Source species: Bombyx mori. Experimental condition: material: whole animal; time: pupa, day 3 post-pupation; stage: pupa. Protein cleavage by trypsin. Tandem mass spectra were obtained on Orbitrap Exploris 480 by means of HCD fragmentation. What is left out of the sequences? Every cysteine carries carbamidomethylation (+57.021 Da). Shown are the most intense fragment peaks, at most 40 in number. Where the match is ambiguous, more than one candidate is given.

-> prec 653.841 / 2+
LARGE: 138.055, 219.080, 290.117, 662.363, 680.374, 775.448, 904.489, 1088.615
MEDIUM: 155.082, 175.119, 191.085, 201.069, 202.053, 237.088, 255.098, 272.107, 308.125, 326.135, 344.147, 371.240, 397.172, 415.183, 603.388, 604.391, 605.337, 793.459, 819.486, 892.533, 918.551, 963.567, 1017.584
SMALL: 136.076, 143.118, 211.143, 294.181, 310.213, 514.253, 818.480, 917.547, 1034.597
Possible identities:
1. AM[Oxidation]ALELGPYGIR (confidence 0.90)
Elemental formula: C58H95N15O17S; Share of listed intensity explained: 48%; Bond coverage: 7 of 11; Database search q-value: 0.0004; Species: Bombyx mori; Stretches of unproven order: A1-M2, P8-I11
Labelled peaks:
- 136.076: imm(Y)
- 155.082: b2-CH4SO
- 175.119: y1
- 191.085: a2
- 201.069: b2-H2O
- 219.080: b2
- 272.107: b3-H2O
- 290.117: b3
- 605.337: y5
- 662.363: y6
- 775.448: y7
- 904.489: y8
- 1017.584: y9
- 1088.615: y10